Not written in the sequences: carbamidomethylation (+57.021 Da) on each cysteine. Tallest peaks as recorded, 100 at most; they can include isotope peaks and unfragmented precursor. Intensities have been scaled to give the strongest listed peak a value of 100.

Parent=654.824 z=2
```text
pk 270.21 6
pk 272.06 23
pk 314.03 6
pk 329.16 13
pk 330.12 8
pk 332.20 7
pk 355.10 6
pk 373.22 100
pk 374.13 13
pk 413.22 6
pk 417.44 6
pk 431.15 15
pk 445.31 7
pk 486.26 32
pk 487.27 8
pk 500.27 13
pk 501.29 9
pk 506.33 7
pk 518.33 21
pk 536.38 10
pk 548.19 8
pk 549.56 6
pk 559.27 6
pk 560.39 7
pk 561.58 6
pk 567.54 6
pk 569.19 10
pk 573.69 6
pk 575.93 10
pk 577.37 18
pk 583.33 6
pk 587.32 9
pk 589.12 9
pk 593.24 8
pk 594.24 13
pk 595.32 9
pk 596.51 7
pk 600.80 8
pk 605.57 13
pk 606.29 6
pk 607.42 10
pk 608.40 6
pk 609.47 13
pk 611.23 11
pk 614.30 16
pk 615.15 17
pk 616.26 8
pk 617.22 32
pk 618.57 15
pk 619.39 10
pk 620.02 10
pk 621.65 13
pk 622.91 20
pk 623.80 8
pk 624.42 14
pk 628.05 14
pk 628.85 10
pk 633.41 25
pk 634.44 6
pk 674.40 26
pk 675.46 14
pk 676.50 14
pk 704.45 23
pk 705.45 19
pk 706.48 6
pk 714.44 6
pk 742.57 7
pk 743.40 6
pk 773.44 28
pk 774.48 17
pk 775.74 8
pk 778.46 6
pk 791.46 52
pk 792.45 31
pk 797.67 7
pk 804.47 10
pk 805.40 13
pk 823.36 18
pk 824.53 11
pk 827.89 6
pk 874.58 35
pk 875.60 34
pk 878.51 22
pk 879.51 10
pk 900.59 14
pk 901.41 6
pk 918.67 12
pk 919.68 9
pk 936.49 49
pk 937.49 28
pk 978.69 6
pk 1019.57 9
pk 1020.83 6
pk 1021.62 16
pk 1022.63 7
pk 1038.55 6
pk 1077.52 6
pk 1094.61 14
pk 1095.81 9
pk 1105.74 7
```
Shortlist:
#1 VDDTSSAFITPR (0.99)
Mods: none
Molecular formula: C56H89N15O21
Calculated monoisotopic mass: 1307.6357 Da
Explained intensity: 44%
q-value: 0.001
Protein match: Zona pellucida sperm-binding protein 3 (ZP3, P79762)
Organism: Gallus gallus
Residues whose order the peaks leave open: V1-D2, P11-R12
Peaks accounted for: 272.06 [y2], 330.12 [b3], 373.22 [y3], 374.13 [y3 isotope], 413.22 [b4-18], 431.15 [b4], 486.26 [y4], 487.27 [y4 isotope], 500.27 [b5-18], 518.33 [b5], 587.32 [b6-18], 633.41 [y5], 634.44 [y5 isotope], 704.45 [y6], 773.44 [y7-18], 791.46 [y7], 792.45 [y7 isotope], 805.40 [b8-18], 823.36 [b8], 824.53 [b8 isotope], 878.51 [y8], 879.51 [y8 isotope], 936.49 [b9], 937.49 [b9 isotope], 1019.57 [b10-18], 1077.52 [y10-17], 1094.61 [y10], 1095.81 [y10 isotope]

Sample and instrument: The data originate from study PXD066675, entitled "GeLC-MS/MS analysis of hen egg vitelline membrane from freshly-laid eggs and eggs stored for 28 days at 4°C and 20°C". The sample was prepared from Gallus gallus. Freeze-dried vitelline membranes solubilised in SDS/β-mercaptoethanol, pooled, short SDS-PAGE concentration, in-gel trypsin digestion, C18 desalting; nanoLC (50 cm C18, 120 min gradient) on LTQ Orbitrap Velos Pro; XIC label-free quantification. Sample conditions: strain: Lohmann Tradition laying hens; material: egg vitelline membrane; time: 28 days storage; treatment: storage at 20 °C. Enzymatic digestion was performed using trypsin. The peptides were measured on LTQ Orbitrap Velos. Fragment m/z values are accurate only to about 0.5.